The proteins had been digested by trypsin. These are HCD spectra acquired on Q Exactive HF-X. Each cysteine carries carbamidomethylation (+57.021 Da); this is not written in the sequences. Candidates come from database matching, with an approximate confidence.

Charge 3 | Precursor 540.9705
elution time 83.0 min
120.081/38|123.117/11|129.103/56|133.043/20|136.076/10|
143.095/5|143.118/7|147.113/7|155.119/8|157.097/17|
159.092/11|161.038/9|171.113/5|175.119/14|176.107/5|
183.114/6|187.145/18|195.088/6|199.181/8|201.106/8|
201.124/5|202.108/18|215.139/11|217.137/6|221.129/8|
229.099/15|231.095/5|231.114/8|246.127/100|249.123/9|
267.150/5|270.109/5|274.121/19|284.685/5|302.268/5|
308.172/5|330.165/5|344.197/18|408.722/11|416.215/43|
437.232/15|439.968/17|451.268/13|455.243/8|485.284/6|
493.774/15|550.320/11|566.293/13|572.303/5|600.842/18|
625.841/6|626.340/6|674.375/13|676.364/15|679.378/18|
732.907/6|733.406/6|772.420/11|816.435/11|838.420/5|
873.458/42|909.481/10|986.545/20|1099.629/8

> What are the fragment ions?
129.10 a2 | 416.22 y4 | 157.10 b2 | 676.36 y13++ | 451.27 internal LHSL | 772.42 y8 | 909.48 y9 | 455.24 y9++ | 147.11 y1 | 733.41 y14++ isotope | 732.91 y14++ | 626.34 y12++ isotope | 625.84 y12++ | 270.11 internal PGD | 330.17 internal TEV | 572.30 y6

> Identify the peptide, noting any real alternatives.
GVLTEVLHSLGVPGDK - high, 99%

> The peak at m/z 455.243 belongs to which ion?
Assignment for m/z 455.243: y9++, i.e. the last 9 residues (HSLGVPGDK), charge 2+.

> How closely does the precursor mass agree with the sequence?
We calculate m/z 540.9700, so the error is +0.9 ppm.

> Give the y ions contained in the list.
y1, y4, y6, y8, y9, y12, y13 and y14.

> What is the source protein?
histidine--tRNA ligase (HISRS, D7G621), residues 303 to 318.